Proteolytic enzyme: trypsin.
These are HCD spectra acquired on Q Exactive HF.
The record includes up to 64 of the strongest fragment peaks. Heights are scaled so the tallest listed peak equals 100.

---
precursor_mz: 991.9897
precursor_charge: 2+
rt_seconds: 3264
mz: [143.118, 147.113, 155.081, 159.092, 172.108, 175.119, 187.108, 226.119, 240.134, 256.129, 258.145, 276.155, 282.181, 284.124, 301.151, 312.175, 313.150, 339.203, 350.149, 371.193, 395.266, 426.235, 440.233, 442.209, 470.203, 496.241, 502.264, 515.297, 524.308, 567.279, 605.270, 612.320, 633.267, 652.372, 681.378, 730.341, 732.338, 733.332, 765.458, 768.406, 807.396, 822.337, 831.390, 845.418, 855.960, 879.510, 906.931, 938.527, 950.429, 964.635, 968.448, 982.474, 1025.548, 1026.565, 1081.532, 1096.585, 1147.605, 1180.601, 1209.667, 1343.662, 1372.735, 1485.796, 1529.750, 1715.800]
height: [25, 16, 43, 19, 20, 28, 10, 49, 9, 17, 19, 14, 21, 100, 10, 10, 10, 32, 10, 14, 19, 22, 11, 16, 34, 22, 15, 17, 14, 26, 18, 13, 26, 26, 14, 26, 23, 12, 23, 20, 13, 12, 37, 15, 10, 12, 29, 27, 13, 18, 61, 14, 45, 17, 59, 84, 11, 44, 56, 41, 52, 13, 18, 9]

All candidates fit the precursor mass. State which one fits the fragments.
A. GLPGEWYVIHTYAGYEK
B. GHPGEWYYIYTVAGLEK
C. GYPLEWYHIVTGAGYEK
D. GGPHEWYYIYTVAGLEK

A.

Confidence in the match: confident, 99%
Fragment annotation: 284.124 [internal PGE], 968.448 [y8], 1081.532 [y9], 1180.601 [y10], 1343.662 [y11], 831.390 [y7], 470.203 [internal PGEW], 906.931 [y15++], 567.279 [y5], 633.267 [internal PGEWY], 730.341 [y6], 143.118 [a2], 732.338 [internal PGEWYV], 496.241 [y4], 258.145 [y2-H2O], 159.092 [imm W], 1529.750 [y12], 147.113 [y1], 276.155 [y2], 950.429 [y8-H2O], 1715.800 [y14]
Probably co-isolated: SVSPQLYIASGISGAIQHR, 2+, precursor 992.54. Ions: 175.119 [y1], 187.108 [b2], 312.175 [y2], 371.193 [b4], 440.233 [y3], 681.378 [y6], 1025.548 [y10], 1096.585 [y11], 1209.667 [y12], 1372.735 [y13]